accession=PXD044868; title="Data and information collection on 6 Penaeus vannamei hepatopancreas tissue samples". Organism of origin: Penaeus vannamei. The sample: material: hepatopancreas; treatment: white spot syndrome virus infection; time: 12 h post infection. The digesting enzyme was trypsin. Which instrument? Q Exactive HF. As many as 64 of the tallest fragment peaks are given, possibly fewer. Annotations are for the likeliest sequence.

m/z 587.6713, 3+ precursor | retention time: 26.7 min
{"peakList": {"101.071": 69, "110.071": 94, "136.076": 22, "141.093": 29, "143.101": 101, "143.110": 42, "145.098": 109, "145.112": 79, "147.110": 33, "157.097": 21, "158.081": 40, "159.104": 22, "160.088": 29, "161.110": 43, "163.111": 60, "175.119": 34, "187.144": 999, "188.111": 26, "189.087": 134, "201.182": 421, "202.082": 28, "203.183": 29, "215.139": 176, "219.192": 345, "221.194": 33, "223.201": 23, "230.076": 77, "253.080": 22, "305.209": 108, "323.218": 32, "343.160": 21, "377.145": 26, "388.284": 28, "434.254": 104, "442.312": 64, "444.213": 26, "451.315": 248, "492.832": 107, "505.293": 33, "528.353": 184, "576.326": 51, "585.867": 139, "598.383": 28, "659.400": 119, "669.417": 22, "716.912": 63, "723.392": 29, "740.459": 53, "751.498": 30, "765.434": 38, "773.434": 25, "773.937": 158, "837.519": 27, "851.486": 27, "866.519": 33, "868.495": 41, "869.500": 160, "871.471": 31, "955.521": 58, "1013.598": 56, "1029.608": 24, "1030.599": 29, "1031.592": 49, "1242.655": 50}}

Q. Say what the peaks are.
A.
y1 +K[iTRAQ8plex]: 451.315
y2²⁺ +K[iTRAQ8plex]: 442.312
y3²⁺ +T: 492.832
y4²⁺ +A: 528.353
y5²⁺ +D: 585.867
y6²⁺ +F: 659.400
y7²⁺ +D: 716.912
y8²⁺ +N: 773.937
b2 +TL: 215.139
b4 +ND: 444.213
y8-NH3²⁺: 765.434
a2: 187.144
internal ND-CO: 202.082
internal ND: 230.076
internal LND: 343.160
internal NDF: 377.145
cleaved tag: 305.209

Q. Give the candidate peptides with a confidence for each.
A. TLNDFDATK[iTRAQ8plex]K[iTRAQ8plex] - 0.99

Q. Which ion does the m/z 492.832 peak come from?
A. Peak at m/z 492.832, assigned y3²⁺: the last 3 residues (TKK), charge 2+.

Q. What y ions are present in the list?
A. y1, y2, y3, y4, y5, y6, y7 and y8.